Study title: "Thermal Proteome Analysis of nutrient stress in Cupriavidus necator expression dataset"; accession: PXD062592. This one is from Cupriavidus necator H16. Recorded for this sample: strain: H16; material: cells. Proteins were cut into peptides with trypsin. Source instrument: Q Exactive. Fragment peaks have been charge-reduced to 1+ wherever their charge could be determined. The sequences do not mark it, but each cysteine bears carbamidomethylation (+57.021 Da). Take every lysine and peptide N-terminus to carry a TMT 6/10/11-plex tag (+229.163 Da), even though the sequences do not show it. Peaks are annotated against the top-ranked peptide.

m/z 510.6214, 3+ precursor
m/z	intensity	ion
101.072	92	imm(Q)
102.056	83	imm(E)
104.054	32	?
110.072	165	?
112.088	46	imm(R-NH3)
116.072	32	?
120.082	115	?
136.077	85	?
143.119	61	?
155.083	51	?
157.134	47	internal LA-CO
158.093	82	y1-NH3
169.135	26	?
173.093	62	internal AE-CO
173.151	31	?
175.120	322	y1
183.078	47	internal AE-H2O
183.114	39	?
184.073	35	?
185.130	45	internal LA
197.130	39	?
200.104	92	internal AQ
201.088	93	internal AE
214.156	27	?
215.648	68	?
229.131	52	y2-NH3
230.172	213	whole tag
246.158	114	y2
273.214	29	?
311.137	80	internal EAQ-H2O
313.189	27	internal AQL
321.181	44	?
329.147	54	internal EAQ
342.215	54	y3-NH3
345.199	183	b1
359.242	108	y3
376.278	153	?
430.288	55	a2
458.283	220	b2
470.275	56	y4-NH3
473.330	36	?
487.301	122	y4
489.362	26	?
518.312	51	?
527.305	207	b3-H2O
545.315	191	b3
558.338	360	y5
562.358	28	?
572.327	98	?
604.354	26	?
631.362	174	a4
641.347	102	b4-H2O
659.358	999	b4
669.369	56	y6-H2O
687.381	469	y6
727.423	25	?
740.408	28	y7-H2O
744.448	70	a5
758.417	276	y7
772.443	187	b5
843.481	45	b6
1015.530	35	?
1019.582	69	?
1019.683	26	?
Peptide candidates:
  DISNLAEAQLAR [99%]
Molecular formula: C62[13C]4H113N18[15N]O22; Bonds covered: 11 of 11; Protein match: DNA-directed RNA polymerase subunit beta (rpoB, Q0K606); Protein's organism: Cupriavidus necator; Order not shown by the fragments: none